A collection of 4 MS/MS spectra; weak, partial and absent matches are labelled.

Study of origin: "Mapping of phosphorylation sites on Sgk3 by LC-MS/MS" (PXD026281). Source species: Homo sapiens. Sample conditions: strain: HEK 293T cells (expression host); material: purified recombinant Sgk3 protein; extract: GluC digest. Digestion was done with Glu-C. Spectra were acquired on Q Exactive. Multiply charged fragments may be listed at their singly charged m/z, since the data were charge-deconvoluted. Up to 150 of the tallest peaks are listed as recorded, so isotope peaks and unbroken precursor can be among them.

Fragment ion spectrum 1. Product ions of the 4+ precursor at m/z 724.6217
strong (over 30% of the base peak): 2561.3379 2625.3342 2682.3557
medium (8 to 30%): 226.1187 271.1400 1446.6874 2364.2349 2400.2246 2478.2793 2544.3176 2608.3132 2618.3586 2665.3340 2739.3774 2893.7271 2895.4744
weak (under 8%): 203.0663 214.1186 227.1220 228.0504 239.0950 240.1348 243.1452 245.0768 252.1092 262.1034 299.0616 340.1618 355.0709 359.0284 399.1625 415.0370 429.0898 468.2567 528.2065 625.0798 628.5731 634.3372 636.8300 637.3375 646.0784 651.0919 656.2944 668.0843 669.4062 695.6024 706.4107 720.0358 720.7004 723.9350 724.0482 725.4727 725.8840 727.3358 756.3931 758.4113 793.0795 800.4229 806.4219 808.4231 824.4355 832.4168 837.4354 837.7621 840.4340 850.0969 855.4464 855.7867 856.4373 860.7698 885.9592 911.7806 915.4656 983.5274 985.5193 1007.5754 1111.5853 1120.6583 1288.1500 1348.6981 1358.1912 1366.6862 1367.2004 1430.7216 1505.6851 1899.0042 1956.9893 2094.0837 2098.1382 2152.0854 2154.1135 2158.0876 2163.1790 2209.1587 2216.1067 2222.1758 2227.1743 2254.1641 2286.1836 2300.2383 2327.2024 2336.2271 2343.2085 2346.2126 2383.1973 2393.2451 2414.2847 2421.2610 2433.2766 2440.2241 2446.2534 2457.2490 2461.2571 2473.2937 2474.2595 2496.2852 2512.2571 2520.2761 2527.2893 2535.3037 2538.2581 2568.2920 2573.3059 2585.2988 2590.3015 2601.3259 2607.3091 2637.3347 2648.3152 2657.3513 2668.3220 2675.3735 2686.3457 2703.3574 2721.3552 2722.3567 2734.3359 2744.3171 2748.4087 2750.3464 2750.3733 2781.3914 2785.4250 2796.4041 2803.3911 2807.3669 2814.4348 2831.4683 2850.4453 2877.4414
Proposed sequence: VNPQNK(+57.02)AARLQISM(+15.99)C(+57.02)QKKAKEHNE 25%
Neutral mass: 2894.458 Da
Ions assigned: 262.1034 y2 +NE, 399.1625 y3 +H, 528.2065 y4 +E, 656.2944 y5 +K, 727.3358 y6 +A, 983.5274 y8 +KK, 1111.5853 y9 +Q, 1505.6851 y12 +SM(+15.99)C(+57.02), 2158.0876 y18, 720.0358 y18+++, 2343.2085 y19 +K(+57.02), 2457.2490 y20 +N, 2585.2988 y21 +Q, 2682.3557 y22 +P, 2796.4041 y23 +N, 214.1186 b2 +VN, 2748.4087 b23, 245.0768 y2-NH3, 2094.0837 y18-CH4SO, 2393.2451 y20-CH4SO, 2440.2241 y20-NH3, 2568.2920 y21-NH3, 2618.3586 y22-CH4SO, 2665.3340 y22-NH3, 2222.1758 b19-H2O, 2895.4744 parent

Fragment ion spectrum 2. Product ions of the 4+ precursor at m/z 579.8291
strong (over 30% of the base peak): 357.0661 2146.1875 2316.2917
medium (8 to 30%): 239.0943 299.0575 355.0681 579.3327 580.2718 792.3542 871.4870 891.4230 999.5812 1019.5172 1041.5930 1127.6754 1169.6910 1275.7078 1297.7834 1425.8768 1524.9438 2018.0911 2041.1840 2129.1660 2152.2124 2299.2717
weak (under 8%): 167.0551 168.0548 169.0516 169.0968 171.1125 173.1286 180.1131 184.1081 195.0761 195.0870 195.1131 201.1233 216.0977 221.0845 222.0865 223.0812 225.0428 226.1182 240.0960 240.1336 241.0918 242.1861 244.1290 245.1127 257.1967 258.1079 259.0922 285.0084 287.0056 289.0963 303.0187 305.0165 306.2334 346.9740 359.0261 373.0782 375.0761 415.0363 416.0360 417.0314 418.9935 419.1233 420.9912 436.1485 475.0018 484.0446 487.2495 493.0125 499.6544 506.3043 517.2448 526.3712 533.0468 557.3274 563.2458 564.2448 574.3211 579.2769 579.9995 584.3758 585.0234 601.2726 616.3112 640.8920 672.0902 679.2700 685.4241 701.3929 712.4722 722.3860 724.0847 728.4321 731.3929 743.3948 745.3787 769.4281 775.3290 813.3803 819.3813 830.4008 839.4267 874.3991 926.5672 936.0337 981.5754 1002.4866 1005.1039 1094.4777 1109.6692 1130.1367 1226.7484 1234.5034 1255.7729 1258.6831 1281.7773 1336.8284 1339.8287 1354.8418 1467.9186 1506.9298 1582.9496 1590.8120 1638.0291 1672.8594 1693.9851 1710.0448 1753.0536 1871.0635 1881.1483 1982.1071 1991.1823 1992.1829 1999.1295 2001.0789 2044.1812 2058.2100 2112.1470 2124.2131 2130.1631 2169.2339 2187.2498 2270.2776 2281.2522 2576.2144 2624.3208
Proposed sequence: GLKGK(+42.05)ISEADKKKVLDKC(+57.02)QE 45% or GLK(+42.05)GKISEADKKKVLDKC(+57.02)QE 40%
Localization is not certain.
Protein: Heat shock 70 kDa protein 1A (HSPA1A, P0DMV8)
Neutral mass: 2315.287 Da
Ions assigned (first sequence): 436.1485 y3 +C(+57.02)QE, 564.2448 y4 +K, 679.2700 y5 +D, 792.3542 y6 +L, 891.4230 y7 +V, 1019.5172 y8 +K, 1275.7078 y10 +KK, 731.3929 y12++ +AD, 1590.8120 y13 +E, 839.4267 y14++ +S, 2018.0911 y17 +GK(+42.05)I, 2146.1875 y18 +K, 1130.1367 y19++ +L, 171.1125 b2 +GL, 526.3712 b5 +KGK(+42.05), 926.5672 b9, 1041.5930 b10 +D, 1169.6910 b11 +K, 1297.7834 b12 +K, 1425.8768 b13 +K, 1524.9438 b14 +V, 1638.0291 b15 +L, 1753.0536 b16 +D, 585.0234 b16+++, 1881.1483 b17 +K, 2041.1840 b18 +C(+57.02), 2169.2339 b19 +Q, 258.1079 y2-H2O, 259.0922 y2-NH3, 419.1233 y3-NH3, 775.3290 y6-NH3, 874.3991 y7-NH3, 1002.4866 y8-NH3, 1258.6831 y10-NH3, 722.3860 y12-H2O++, 2001.0789 y17-NH3, 2129.1660 y18-NH3, 1506.9298 b14-H2O, 2152.2124 b19-NH3, 2316.2917 parent, 173.1286 IS-CO internal, 201.1233 IS internal, 242.1861 LK internal, 244.1290 DK internal, 257.1967 KK internal, 289.0963 C(+57.02)Q internal, 517.2448 LDKC(+57.02) internal, 2130.1631 y18-NH3 M+1

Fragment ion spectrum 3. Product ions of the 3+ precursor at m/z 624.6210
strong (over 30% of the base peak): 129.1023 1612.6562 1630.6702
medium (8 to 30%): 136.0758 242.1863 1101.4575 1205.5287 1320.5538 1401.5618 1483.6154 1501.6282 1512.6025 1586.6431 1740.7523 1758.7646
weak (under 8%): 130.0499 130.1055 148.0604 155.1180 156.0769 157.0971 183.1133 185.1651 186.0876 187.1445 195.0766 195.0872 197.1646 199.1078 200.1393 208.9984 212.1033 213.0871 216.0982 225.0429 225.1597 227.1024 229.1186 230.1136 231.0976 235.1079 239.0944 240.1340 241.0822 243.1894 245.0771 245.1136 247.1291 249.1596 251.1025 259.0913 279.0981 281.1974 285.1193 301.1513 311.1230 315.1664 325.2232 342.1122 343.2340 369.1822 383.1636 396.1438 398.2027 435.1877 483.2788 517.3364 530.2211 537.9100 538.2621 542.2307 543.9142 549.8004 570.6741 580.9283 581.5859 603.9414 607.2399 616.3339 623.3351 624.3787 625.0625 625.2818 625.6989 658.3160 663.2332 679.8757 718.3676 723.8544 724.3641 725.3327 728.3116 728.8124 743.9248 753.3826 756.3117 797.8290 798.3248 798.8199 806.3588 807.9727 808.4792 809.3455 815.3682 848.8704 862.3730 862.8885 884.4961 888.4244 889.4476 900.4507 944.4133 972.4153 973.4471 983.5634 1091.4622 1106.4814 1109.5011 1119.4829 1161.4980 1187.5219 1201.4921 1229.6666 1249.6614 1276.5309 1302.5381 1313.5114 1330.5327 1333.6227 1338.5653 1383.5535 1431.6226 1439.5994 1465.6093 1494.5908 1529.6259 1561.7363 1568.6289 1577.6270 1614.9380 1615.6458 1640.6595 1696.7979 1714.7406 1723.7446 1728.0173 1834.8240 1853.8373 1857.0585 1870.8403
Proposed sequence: LKTQANDYFKAKDYE with a calcium ion in place of two protons (+37.947 Da); the site is not settled 90%
Protein: Serine/threonine-protein phosphatase 5 (PPP5C, P53041)
Neutral mass: 1870.841 Da
Ions assigned: 148.0604 y1 +E, 311.1230 y2 +Y, 753.3826 y6, 900.4507 y7 +F, 1330.5327 y10 +ND(+37.95)Y, 1401.5618 y11 +A, 1529.6259 y12 +Q, 1630.6702 y13 +T, 1758.7646 y14 +K, 242.1863 b2 +LK, 343.2340 b3 +T, 809.3455 b7, 972.4153 b8 +Y, 1119.4829 b9 +F, 723.8544 b12++ +KAK, 1561.7363 b13 +D, 862.8885 b14++ +Y, 130.0499 y1-H2O, 1313.5114 y10-NH3, 1383.5535 y11-H2O, 1512.6025 y12-NH3, 756.3117 y12-H2O++, 1612.6562 y13-H2O, 1740.7523 y14-H2O, 225.1597 b2-NH3, 325.2232 b3-H2O, 1101.4575 b9-H2O, 944.4133 a8, 186.0876 AN internal, 200.1393 KA internal, 212.1033 TQ-H2O internal, 230.1136 TQ internal, 251.1025 DY-CO internal, 279.0981 DY internal, 301.1513 TQA internal, 315.1664 AKD internal, 136.0758 Imm-Y, 243.1894 b2 M+1

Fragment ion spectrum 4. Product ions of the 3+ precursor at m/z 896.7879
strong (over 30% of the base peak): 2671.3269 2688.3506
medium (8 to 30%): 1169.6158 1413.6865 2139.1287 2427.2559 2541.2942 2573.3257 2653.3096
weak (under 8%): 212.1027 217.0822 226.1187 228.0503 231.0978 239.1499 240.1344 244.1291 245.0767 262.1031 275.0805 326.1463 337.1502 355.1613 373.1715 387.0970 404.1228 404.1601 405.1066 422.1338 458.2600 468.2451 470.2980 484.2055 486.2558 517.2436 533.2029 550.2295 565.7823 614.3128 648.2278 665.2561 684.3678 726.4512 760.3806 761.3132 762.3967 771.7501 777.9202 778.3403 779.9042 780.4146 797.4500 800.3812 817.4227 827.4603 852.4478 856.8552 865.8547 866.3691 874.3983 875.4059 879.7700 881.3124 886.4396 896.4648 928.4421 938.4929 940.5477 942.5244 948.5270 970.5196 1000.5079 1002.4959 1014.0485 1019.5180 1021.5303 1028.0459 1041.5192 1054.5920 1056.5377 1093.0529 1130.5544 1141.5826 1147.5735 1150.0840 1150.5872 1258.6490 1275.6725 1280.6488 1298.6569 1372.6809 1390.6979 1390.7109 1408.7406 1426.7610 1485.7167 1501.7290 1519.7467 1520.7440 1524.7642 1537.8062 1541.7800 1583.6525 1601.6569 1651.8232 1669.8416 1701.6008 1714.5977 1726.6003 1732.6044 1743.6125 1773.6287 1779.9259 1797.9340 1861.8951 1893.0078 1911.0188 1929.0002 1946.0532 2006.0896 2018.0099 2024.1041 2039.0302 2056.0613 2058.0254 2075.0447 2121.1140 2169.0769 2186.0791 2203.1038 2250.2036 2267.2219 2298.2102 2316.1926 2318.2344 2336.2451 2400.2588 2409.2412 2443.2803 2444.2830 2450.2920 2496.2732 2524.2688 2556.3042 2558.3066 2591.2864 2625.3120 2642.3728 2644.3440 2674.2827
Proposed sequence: DEKLQGK(+28.03)INDEDKQKILDKC(+57.02)NE 85%
Formula: C112H190N32O42S
Calculated monoisotopic mass: 2687.3436 Da
Protein: Heat shock cognate 71 kDa protein (HSPA8, P11142)
Neutral mass: 2687.342 Da
Ions assigned: 262.1031 y2 +NE, 422.1338 y3 +C(+57.02), 550.2295 y4 +K, 665.2561 y5 +D, 778.3403 y6 +L, 1019.5180 y8 +KI, 1147.5735 y9 +Q, 1275.6725 y10 +K, 1390.6979 y11 +D, 1519.7467 y12 +E, 760.3806 y12++, 1861.8951 y15 +IND, 2018.0099 y16 +K(+28.03), 2075.0447 y17 +G, 2203.1038 y18 +Q, 2316.1926 y19 +L, 2444.2830 y20 +K, 2573.3257 y21 +E, 245.0767 b2 +DE, 373.1715 b3 +K, 486.2558 b4 +L, 614.3128 b5 +Q, 827.4603 b7 +GK(+28.03), 940.5477 b8 +I, 1054.5920 b9 +N, 1169.6158 b10 +D, 1298.6569 b11 +E, 1413.6865 b12 +D, 1541.7800 b13 +K, 1669.8416 b14 +Q, 1797.9340 b15 +K, 1911.0188 b16 +I, 2024.1041 b17 +L, 2139.1287 b18 +D, 2267.2219 b19 +K, 2427.2559 b20 +C(+57.02), 2541.2942 b21 +N, 404.1228 y3-H2O, 405.1066 y3-NH3, 533.2029 y4-NH3, 648.2278 y5-NH3, 761.3132 y6-NH3, 874.3983 y7-NH3, 1002.4959 y8-NH3, 1130.5544 y9-NH3, 565.7823 y9-NH3++, 1258.6490 y10-NH3, 1372.6809 y11-H2O, 1501.7290 y12-H2O, 1000.5079 y16-H2O++, 2058.0254 y17-NH3, 2186.0791 y18-NH3, 1093.0529 y18-H2O++, 1150.0840 y19-NH3++, 2556.3042 y21-NH3, 355.1613 b3-H2O, 468.2451 b4-H2O, 1280.6488 b11-H2O, 1524.7642 b13-NH3, 1651.8232 b14-H2O, 1779.9259 b15-H2O, 1893.0078 b16-H2O, 2006.0896 b17-H2O, 2121.1140 b18-H2O, 2250.2036 b19-NH3, 2409.2412 b20-H2O, 2524.2688 b21-NH3, 217.0822 a2, 458.2600 a4, 2688.3506 parent, 244.1291 DK internal, 275.0805 C(+57.02)N internal, 404.1601 DKC(+57.02) internal, 470.2980 KILD internal, 517.2436 LDKC(+57.02) internal, 1150.5872 y19-NH3++ M+1